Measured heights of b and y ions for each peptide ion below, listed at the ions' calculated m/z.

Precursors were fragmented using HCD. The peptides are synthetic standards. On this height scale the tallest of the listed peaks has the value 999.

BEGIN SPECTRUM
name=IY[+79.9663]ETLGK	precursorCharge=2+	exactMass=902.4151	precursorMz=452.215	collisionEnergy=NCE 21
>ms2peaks
790.34/999 (y6)
547.31/509 (y5)
357.12/380 (b2)
204.13/290 (y2)
147.11/160 (y1)
587.21/160 (b4)
418.27/130 (y4)
486.16/130 (b3)
317.22/110 (y3)
700.30/70 (b5)
757.32/60 (b6)
END SPECTRUM

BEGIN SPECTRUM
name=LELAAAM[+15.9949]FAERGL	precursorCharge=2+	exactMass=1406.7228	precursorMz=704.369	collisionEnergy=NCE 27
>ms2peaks
243.13/999 (b2)
981.48/480 (y9)
910.45/440 (y8)
356.22/430 (b3)
1052.52/380 (y10)
839.41/270 (y7)
583.31/260 (y11++)
692.37/240 (y6)
1165.60/230 (y11)
427.26/200 (b4)
545.30/180 (y5)
345.22/140 (y3)
474.27/140 (y4)
498.29/110 (b5)
526.76/60 (y10++)
569.33/60 (b6)
491.24/50 (y9++)
610.31/50 (b11++)
638.82/50 (b12++)
716.36/40 (b7)
455.73/30 (y8++)
1294.65/30 (y12)
420.21/20 (y7++)
647.83/20 (y12++)
863.43/20 (b8)
934.47/20 (b9)
189.12/10 (y2)
1063.51/10 (b10)
1276.64/10 (b12)
END SPECTRUM

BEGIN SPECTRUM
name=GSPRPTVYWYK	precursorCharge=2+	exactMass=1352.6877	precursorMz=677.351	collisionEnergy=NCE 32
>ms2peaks
858.45/999 (b8)
1044.53/979 (b9)
310.18/699 (y2)
147.11/500 (y1)
695.38/340 (b7)
859.43/310 (y6)
1207.59/310 (b10)
496.26/150 (y3)
398.21/90 (b4)
605.32/90 (y9++)
659.32/90 (y4)
522.77/80 (b9++)
956.49/80 (y7)
429.73/60 (b8++)
596.32/30 (b6)
END SPECTRUM

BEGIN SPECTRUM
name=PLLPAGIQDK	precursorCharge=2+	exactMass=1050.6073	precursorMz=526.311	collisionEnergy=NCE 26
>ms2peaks
728.39/999 (y7)
211.14/669 (b2)
324.23/360 (b3)
841.48/290 (y8)
421.24/80 (y8++)
364.70/60 (y7++)
954.56/50 (y9)
560.30/30 (y5)
631.34/30 (y6)
390.20/20 (y3)
END SPECTRUM

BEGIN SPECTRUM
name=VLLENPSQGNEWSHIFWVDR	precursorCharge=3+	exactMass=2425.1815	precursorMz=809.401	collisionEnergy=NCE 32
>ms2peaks
213.16/999 (b2)
929.44/819 (y15++)
722.36/679 (y5)
175.12/420 (y1)
1059.54/380 (y8)
575.29/340 (y4)
835.45/300 (y6)
972.51/300 (y7)
1245.62/290 (y9)
880.91/280 (y14++)
1545.72/270 (y12)
986.46/230 (y16++)
389.21/200 (y3)
326.24/190 (b3)
773.37/190 (y12++)
290.15/150 (y2)
1374.66/130 (y10)
837.39/120 (y13++)
455.29/90 (b4)
1488.70/70 (y11)
486.76/60 (y7++)
623.31/60 (y9++)
1050.98/50 (y17++)
744.85/40 (y11++)
1107.52/40 (y18++)
1673.78/40 (y13)
1760.81/40 (y14)
530.27/30 (y8++)
END SPECTRUM

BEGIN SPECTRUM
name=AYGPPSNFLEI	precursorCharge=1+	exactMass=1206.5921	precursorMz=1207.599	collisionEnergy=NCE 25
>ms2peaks
916.48/999 (y8)
973.50/889 (y9)
947.46/440 (b9)
1076.50/440 (b10)
834.38/400 (b8)
687.31/180 (b7)
819.42/160 (y7)
573.27/70 (b6)
1136.56/40 (y10)
END SPECTRUM